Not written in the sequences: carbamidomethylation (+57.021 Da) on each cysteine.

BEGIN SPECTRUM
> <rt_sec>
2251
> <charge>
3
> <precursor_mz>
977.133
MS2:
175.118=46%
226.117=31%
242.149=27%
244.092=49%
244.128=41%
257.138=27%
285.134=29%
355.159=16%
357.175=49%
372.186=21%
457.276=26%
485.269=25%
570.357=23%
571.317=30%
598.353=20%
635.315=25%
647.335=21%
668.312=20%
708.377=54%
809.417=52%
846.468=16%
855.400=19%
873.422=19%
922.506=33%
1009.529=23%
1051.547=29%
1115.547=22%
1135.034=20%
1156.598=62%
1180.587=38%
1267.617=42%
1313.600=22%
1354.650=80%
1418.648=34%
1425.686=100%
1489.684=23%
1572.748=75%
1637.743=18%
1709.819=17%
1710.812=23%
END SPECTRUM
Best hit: KDQLLFTYFHFASSEELTHAM[Oxidation]LER (fairly high, 90%)
Formula: C133H197N33O40S | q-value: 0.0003 | Protein: Alanine dehydrogenase (Fjoh_0022, A5FP13) | Order not shown by the fragments: K1-D2, F6-T7, S13-E15, E16-L17, T18-H19, A20-E23
Fragment assignments: 175.118 [y1], 226.117 [b2-H2O], 244.128 [b2], 355.159 [b3-NH3], 357.175 [int DQL], 372.186 [b3], 457.276 [a4], 485.269 [b4], 570.357 [a5], 571.317 [y5-CH4SO], 598.353 [b5], 635.315 [y5], 647.335 [b10++], 708.377 [y6-CH4SO], 809.417 [y7-CH4SO], 846.468 [b7], 873.422 [y7], 922.506 [y8-CH4SO], 1009.529 [b8], 1051.547 [y9-CH4SO], 1115.547 [y9], 1156.598 [b9], 1180.587 [y10-CH4SO], 1267.617 [y11-CH4SO], 1313.600 [y11-H2O], 1354.650 [y12-CH4SO], 1418.648 [y12], 1425.686 [y13-CH4SO], 1489.684 [y13], 1572.748 [y14-CH4SO], 1709.819 [y15-CH4SO], 1710.812 [y15-CH4SO isotope]

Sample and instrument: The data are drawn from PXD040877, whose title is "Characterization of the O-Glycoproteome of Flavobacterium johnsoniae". The sample was prepared from Flavobacterium johnsoniae UW101. The protease here was trypsin. The measurements were made on Orbitrap Fusion Lumos.